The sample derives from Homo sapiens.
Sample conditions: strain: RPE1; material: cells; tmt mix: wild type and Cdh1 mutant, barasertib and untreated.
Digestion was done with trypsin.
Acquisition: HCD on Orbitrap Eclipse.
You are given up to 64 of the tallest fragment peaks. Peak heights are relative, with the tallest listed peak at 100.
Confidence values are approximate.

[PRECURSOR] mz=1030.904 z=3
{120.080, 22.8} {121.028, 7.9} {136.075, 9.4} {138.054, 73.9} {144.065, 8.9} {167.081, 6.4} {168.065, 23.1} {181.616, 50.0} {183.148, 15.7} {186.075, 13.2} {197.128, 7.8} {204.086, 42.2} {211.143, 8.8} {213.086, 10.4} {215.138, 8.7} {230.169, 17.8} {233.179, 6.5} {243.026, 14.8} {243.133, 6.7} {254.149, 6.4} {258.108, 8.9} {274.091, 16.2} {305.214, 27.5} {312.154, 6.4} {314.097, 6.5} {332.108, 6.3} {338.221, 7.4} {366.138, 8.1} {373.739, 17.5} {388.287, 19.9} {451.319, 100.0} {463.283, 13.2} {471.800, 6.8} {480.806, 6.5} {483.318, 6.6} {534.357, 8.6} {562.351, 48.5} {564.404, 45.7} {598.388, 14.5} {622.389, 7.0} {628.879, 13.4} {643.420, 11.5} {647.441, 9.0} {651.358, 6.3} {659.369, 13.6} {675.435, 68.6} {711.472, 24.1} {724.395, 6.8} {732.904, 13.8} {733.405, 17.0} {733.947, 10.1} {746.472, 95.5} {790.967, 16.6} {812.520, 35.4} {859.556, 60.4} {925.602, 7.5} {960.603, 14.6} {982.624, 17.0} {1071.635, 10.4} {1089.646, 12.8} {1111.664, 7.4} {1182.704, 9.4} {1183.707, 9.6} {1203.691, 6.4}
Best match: (tmtpro)-GTVLALTENNFDDTIAEGITFIK(tmtpro) (prob. 0.99)
Molecular formula: C127[13C]14H226N28[15N]4O44 | Calculated monoisotopic mass: 3089.6782 Da | Bond coverage: 16 of 22 | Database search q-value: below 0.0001 | Protein: Thioredoxin domain-containing protein 5 (TXNDC5, Q8NBS9) | Protein's organism: Homo sapiens | Stretches of unproven order: G1-T2, N10-I15
Peak identities:
y1: 451.319
b5: 746.472
b4: 675.435
b6: 859.556
b3: 562.351
y2: 564.404
y4: 812.520
whole tag: 305.214
y3: 711.472
F immonium: 120.080
y6: 982.624
b7: 960.603
b2: 463.283
b8: 1089.646
b8-H2O: 1071.635
y8 M+1: 1183.707
y8: 1182.704
a4: 647.441
AEG internal: 258.108
LT internal: 215.138
a3: 534.357
LT-H2O internal: 197.128
y5: 925.602
y7: 1111.664
DDT-H2O internal: 314.097
b9: 1203.691
DDT internal: 332.108